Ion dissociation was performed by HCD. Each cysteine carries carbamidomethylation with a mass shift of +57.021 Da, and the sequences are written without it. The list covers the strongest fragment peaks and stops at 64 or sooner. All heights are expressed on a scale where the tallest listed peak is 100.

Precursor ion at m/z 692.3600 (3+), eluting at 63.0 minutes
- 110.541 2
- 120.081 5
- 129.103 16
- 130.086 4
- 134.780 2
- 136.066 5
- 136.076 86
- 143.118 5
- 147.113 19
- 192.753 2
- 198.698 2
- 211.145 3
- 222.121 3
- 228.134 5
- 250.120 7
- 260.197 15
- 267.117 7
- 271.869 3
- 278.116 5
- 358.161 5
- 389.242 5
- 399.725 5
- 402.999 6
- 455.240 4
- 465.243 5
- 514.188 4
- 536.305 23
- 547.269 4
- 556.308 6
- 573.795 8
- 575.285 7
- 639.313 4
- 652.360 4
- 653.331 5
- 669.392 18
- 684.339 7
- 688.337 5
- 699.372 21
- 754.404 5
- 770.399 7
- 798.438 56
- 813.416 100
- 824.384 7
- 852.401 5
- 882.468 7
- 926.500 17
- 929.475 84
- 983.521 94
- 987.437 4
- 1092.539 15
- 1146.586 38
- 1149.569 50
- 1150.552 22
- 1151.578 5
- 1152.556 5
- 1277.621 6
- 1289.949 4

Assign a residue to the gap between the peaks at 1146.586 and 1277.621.
The distance between the peaks is 131.035, which fits the residue mass of methionine (M), 131.040.

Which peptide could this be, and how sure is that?
KIAQDLEMYGINYFEIK
Estimated confidence: 0.99

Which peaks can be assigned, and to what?
120.08 = immonium F; 129.10 = y1-H2O; 130.09 = y1-NH3; 136.08 = immonium Y; 147.11 = y1; 228.13 = internal IN; 250.12 = internal NY-CO; 260.20 = y2; 278.12 = internal NY; 358.16 = internal DLE; 389.24 = y3; 399.73 = b7 2+; 455.24 = y7-NH3 2+; 465.24 = b8 2+; 536.31 = y4; 556.31 = b5; 573.80 = y9 2+; 575.29 = b10 2+; 639.31 = y10 2+; 652.36 = b6-NH3; 669.39 = b6; 699.37 = y5; 798.44 = b7; 813.42 = y6; 926.50 = y7; 929.48 = b8; 983.52 = y8; 1092.54 = b9; 1146.59 = y9; 1149.57 = b10; 1277.62 = y10